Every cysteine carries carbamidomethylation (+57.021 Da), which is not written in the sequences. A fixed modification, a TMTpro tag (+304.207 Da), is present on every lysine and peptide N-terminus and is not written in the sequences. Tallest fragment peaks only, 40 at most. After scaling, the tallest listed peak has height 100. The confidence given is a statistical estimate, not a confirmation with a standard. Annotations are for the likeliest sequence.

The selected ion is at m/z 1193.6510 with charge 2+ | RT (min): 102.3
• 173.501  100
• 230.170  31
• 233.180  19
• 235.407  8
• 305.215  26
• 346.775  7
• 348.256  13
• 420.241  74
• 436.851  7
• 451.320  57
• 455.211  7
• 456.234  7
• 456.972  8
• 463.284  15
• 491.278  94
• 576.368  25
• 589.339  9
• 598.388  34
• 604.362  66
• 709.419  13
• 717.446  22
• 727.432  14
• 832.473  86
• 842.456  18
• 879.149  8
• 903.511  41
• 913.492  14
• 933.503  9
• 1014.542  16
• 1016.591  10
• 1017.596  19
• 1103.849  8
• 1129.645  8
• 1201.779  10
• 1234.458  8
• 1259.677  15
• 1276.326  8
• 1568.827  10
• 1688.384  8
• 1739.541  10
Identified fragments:
y1	451.320
y2	598.388
y3	727.432
y4	842.456
y5	913.492
y6	1014.542
b1	420.241
b2	491.278
b3	604.362
b4	717.446
b5	832.473
b6	903.511
b7	1016.591
b9	1259.677
y3-H2O	709.419
a2	463.284
a3	576.368
intact tag	305.215
Possible identities:
  DAILDALENLTADEFK	99%
Modifications: only the fixed ones
Chemical formula: C94[13C]14H174N20[15N]4O35
Precursor mass error: -2.1 ppm
Intensity explained: 66%
Bonds covered: 14 of 15
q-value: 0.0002
Species: Rattus norvegicus
Precursor neutral mass: 2385.287 Da
Order not fixed by the main ion series: E8-N9

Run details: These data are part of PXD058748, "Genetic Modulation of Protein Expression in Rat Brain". Sampled organism(s): Rattus norvegicus. Sample conditions: material: whole brain. Protease: trypsin. Run on Orbitrap Fusion, fragmented with HCD.